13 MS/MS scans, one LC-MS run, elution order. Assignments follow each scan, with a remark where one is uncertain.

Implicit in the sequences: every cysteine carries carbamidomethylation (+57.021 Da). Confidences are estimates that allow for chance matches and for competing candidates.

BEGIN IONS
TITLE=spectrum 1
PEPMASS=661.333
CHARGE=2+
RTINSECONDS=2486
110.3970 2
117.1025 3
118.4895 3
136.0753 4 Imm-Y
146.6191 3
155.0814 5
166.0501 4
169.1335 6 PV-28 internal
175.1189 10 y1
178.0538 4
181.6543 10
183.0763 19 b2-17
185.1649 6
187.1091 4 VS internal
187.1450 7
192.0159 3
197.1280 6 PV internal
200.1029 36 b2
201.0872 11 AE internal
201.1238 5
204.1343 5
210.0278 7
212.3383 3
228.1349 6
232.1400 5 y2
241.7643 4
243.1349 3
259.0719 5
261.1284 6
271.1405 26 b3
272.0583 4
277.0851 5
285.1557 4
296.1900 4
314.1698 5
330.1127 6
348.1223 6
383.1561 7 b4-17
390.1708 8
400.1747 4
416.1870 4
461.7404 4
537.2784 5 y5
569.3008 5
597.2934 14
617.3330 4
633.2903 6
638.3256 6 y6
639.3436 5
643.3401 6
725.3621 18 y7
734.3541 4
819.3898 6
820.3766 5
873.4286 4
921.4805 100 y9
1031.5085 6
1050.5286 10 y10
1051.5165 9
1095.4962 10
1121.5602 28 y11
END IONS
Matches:
#1 AQAEPVSTAAYGR as its M+1 isotope [99%]
Stretches of unproven order: A1-Q2, P5-V6, A9-Y11

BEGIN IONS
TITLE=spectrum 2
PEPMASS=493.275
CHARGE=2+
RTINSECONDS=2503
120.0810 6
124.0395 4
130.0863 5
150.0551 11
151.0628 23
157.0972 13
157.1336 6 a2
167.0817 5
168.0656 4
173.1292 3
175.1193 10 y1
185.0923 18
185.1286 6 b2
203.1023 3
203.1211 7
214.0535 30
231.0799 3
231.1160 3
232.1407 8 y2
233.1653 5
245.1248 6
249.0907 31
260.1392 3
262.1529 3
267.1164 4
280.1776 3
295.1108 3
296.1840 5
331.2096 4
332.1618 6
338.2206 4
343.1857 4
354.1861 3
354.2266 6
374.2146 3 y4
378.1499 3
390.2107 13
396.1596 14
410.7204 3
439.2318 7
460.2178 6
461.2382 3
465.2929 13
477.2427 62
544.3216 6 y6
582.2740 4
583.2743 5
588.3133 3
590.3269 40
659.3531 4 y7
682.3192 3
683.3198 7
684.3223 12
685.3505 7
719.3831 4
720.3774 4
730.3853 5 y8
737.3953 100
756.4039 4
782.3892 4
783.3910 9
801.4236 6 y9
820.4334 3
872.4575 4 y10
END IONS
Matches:
#1 IAAADGIAAGR [90%]
Stretches of unproven order: G6-I7

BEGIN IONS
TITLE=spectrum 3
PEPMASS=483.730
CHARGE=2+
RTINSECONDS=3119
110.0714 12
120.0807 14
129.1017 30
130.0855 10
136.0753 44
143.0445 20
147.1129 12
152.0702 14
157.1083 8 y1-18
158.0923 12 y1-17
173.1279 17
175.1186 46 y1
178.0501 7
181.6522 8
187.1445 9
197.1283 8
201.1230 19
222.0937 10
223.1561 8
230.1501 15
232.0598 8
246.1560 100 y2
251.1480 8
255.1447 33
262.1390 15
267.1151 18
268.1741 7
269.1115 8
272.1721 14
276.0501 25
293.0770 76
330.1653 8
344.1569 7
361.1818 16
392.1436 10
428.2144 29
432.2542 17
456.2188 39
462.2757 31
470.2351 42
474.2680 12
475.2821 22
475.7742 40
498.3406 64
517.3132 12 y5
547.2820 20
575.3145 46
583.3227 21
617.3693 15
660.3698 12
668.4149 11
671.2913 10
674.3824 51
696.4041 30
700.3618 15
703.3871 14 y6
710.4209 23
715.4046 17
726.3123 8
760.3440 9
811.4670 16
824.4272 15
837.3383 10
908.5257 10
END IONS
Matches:
#1 M[Oxidation]DWAVTAR as its M+1 isotope [65%]

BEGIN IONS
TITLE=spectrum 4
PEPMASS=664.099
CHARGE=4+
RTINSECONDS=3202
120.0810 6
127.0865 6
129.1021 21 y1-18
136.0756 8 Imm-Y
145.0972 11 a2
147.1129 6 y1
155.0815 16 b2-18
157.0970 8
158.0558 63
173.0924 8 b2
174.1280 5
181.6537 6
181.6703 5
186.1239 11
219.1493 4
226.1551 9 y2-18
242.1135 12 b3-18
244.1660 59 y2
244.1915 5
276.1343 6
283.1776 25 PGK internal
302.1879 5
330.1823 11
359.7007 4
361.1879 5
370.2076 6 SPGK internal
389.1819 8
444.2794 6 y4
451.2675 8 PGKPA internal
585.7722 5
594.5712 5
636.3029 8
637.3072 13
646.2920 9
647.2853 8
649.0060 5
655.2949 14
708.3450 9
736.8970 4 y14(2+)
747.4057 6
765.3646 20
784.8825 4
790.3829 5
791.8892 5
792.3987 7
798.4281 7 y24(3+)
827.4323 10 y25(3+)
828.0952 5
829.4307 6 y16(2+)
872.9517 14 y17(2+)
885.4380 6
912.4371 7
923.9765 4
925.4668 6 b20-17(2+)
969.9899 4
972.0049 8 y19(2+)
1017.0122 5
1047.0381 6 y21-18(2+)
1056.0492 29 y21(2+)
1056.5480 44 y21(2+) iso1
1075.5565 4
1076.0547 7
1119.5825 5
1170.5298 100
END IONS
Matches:
#1 ATSPGKPAPTSGQYRPVGGGNEVTVPK as its M+1 isotope [90%]
Stretches of unproven order: A1-T2, P4-K6, P7-A8, P9-T10, G12-Q13, Y14-V23, T24-V25

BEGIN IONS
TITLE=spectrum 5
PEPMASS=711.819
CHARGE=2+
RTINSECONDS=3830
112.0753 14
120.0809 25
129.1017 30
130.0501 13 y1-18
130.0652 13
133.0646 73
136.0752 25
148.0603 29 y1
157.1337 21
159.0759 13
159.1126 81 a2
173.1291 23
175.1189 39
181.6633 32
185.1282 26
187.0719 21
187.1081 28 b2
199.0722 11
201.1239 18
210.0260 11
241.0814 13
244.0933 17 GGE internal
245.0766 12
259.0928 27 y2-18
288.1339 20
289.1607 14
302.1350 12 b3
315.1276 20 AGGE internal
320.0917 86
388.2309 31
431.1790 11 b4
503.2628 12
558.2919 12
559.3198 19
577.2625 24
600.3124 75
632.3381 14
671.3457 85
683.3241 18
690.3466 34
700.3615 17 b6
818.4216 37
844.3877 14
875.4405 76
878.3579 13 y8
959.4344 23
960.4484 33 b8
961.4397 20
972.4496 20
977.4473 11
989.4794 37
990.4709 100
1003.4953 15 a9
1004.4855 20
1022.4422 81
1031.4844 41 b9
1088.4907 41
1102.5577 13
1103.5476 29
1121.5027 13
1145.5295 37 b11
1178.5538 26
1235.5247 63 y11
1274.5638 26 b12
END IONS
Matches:
#1 SVDELREMAGGEE as its M+1 isotope [99%]
Stretches of unproven order: S1-V2, E7-M8

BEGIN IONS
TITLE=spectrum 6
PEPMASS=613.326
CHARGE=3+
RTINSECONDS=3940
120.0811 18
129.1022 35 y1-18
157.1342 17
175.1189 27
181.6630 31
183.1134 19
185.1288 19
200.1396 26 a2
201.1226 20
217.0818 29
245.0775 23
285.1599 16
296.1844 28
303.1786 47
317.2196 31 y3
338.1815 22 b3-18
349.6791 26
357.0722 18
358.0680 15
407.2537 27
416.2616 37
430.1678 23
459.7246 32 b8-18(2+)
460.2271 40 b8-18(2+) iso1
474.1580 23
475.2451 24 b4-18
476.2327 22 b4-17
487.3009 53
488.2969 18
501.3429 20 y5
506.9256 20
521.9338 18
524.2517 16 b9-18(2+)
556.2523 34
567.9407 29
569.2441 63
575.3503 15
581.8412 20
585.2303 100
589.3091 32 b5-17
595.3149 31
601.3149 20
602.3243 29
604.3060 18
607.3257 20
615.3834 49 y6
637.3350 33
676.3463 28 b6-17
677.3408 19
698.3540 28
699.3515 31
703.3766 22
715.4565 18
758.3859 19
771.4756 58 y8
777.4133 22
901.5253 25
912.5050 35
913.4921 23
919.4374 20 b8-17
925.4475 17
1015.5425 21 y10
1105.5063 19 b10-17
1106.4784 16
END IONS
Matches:
#1 QVQHLSQDEGVNLAGIK as its M+2 isotope [85%]
Stretches of unproven order: Q1-Q7, D8-E9, G10-V11, L13-A14, G15-K17

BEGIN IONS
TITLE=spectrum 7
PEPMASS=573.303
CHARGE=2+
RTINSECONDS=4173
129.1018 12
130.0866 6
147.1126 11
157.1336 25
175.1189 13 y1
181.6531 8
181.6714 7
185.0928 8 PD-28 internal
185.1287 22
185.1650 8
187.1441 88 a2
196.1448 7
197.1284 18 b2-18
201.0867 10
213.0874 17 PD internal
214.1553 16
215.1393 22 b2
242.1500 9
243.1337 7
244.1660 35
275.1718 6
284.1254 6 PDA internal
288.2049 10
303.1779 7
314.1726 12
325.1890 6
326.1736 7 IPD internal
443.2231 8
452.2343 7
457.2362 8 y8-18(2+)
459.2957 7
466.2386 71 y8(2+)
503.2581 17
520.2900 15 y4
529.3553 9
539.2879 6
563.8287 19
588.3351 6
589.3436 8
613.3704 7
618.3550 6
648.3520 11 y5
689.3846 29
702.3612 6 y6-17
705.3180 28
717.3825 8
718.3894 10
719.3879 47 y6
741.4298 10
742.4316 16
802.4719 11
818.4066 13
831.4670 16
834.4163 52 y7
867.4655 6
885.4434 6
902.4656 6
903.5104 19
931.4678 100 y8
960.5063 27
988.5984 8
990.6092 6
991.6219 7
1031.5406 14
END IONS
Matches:
#1 TIPDAQTLMR [99%]
Stretches of unproven order: T1-I2, T7-M9

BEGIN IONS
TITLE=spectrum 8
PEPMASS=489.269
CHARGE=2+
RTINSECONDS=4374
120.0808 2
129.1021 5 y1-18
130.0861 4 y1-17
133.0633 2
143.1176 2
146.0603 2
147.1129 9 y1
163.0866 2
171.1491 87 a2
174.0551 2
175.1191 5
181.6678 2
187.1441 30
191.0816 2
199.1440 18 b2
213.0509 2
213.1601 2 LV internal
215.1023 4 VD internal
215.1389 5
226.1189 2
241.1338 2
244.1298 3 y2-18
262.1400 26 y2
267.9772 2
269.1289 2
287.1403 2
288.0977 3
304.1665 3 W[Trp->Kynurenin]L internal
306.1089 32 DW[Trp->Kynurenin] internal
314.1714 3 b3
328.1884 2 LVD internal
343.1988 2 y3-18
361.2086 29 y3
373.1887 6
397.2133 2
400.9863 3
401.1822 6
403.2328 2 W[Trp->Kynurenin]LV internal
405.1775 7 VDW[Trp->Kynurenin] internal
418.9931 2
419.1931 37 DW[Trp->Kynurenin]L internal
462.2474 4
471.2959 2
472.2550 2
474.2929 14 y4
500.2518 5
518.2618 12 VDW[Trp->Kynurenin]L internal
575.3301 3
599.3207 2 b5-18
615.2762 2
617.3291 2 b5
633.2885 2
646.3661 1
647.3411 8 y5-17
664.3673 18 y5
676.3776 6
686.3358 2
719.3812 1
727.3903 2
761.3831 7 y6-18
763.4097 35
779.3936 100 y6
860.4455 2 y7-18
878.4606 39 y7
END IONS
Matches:
#1 VVDW[Trp->Kynurenin]LVDK [90%]
Stretches of unproven order: none

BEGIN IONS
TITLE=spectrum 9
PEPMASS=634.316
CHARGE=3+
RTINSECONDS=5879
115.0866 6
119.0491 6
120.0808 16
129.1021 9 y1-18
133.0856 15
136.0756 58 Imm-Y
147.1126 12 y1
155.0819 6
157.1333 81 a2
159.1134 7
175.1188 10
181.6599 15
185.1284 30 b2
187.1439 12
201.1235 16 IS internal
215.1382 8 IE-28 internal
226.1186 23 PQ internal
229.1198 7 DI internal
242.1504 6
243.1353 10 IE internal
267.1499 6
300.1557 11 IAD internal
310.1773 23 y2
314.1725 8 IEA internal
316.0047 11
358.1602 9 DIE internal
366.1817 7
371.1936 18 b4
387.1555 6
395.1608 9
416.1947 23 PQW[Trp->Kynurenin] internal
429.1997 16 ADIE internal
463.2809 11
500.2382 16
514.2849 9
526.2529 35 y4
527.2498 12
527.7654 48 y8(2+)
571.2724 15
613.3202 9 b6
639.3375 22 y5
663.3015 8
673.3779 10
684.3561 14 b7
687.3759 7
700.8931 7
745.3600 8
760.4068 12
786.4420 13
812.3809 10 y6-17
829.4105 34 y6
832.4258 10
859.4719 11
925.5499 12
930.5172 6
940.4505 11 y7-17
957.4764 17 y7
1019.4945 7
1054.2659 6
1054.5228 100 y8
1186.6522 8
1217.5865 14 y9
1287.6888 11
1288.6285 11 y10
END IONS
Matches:
#1 AIADIEAYPQW[Trp->Kynurenin]ISEYK [90%]
Stretches of unproven order: A1-I2, A3-D4, I5-E6, S13-E14

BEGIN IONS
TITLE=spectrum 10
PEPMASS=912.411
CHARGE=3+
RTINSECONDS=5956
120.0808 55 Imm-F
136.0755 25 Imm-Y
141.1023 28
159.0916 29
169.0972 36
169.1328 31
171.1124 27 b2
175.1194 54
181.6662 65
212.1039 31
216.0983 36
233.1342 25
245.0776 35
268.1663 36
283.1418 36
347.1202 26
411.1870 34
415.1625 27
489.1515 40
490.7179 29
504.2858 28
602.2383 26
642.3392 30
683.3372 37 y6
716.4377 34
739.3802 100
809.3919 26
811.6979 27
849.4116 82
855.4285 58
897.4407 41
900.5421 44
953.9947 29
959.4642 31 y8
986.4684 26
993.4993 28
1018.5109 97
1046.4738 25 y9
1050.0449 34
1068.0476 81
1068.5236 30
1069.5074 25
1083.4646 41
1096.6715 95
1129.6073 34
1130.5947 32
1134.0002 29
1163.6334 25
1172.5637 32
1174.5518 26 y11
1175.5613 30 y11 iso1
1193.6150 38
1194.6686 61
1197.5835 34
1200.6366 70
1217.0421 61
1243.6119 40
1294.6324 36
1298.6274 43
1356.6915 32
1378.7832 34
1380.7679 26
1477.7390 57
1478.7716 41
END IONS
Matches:
#1 LGMPAVGMTDHGNMFGASEFYNSATK as its M+2 isotope [50%]
#2 LGMPAVGMTDHGN[Deamidated]MFGASEFYNSATK as its M+1 isotope [5%]
Deamidation and a 13C precursor both add about 1 Da.

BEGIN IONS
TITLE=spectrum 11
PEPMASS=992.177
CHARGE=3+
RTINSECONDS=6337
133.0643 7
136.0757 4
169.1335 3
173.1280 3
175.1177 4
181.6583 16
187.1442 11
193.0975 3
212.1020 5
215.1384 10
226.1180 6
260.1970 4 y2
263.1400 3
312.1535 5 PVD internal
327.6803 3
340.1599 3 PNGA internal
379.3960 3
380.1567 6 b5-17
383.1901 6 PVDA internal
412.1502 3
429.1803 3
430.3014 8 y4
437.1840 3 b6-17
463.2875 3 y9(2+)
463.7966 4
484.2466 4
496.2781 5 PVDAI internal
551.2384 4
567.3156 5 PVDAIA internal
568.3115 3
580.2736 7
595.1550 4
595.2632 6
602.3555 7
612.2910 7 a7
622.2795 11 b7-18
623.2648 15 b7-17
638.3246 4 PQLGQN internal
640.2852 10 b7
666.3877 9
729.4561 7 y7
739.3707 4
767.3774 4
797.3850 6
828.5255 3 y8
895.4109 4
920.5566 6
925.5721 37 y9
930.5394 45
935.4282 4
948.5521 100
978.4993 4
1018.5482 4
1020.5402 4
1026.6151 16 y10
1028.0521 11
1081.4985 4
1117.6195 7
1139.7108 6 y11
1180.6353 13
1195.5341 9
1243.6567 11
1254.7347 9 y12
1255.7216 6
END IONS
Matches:
#1 GPNGAGWPQLGQNEQGQDLTPVDAIAVIK as its M+1 isotope [90%]
Stretches of unproven order: G1-W7, P8-Q17, D23-I25, A26-V27, I28-K29

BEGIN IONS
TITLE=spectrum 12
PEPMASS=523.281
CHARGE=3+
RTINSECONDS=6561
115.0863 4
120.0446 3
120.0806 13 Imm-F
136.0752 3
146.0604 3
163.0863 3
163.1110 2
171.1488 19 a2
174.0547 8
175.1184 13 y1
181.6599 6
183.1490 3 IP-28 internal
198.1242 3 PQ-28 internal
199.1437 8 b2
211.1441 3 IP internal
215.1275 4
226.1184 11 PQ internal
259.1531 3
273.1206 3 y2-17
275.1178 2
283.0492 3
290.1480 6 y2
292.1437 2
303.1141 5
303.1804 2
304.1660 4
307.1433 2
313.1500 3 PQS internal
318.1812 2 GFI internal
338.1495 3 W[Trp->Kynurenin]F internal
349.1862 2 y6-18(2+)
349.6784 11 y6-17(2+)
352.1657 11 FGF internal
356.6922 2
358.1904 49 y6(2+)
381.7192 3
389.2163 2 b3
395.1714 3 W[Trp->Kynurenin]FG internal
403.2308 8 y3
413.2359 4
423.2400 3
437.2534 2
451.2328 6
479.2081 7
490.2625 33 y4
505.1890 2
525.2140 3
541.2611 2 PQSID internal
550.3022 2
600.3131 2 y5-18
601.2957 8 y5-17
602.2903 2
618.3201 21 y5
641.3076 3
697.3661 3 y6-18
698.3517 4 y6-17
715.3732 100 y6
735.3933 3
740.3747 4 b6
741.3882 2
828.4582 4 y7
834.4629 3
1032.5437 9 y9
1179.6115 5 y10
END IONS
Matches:
#1 VVW[Trp->Kynurenin]FGFIPQSIDR [90%]
Stretches of unproven order: G5-F6

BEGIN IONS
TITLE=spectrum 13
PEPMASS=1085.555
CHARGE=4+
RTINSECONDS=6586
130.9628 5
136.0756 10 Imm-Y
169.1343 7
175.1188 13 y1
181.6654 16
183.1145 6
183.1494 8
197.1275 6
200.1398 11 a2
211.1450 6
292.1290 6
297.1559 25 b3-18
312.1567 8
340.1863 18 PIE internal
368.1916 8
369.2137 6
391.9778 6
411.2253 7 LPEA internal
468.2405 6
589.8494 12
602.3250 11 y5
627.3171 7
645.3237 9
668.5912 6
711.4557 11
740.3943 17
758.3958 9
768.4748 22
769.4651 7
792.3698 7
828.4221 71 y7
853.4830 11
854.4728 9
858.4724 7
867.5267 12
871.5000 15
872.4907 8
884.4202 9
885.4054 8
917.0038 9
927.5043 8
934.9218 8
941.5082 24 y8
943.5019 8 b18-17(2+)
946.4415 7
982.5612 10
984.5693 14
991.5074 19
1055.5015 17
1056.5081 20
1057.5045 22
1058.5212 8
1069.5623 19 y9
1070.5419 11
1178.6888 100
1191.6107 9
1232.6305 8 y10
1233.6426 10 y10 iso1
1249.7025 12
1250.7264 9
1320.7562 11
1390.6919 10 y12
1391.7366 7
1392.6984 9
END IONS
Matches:
#1 QVSVEGEPKPLPNPFIVAATQNPIEYEGTYQLPEAQLDR as its M+1 isotope [55%]

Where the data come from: Taxon: Mycobacterium tuberculosis H37Rv. For digestion, trypsin was used. MS/MS acquired on Orbitrap Eclipse.